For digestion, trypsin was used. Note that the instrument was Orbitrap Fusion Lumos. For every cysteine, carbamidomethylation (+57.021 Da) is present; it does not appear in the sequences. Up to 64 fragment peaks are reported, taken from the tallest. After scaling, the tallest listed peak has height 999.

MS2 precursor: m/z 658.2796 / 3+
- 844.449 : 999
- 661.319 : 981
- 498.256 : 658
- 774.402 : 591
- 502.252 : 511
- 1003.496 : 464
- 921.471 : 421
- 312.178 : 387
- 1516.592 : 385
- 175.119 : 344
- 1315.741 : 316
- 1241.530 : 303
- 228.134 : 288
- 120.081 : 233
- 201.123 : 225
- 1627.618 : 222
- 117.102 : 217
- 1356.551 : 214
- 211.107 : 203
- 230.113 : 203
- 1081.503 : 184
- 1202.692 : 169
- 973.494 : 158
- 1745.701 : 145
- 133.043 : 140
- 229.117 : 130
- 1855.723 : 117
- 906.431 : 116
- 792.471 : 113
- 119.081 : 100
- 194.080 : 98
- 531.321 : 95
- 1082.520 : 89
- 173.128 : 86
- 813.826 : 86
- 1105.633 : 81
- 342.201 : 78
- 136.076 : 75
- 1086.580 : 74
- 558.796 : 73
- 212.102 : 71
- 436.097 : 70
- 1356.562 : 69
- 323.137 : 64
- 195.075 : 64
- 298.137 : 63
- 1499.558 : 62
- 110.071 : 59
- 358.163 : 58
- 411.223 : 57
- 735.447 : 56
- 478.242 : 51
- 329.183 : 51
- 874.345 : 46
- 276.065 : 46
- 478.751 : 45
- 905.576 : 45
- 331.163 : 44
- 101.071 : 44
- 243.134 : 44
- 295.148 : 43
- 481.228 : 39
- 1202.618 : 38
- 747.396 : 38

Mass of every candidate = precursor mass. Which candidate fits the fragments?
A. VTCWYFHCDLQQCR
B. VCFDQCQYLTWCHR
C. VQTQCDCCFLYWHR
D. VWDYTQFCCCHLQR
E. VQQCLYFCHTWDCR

VQTQCDCCFLYWHR, option C.

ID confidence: 99%
Peak labels:
101.071: Q immonium
110.071: H immonium
120.081: F immonium
133.043: C(cam) immonium
136.076: Y immonium
175.119: y1
211.107: b2-17
212.102: internal QT-18
228.134: b2
230.113: internal QT
276.065: internal CD
295.148: y2-17
312.178: y2
329.183: b3
331.163: y4^2
436.097: internal CDC
481.228: y3-17
498.256: y3
661.319: y4
774.402: y5
813.826: y11-18^2
921.471: y6
1081.503: y7
1241.530: y8
1356.562: y9
1499.558: y10-17
1516.592: y10
1627.618: y11-17
1745.701: y12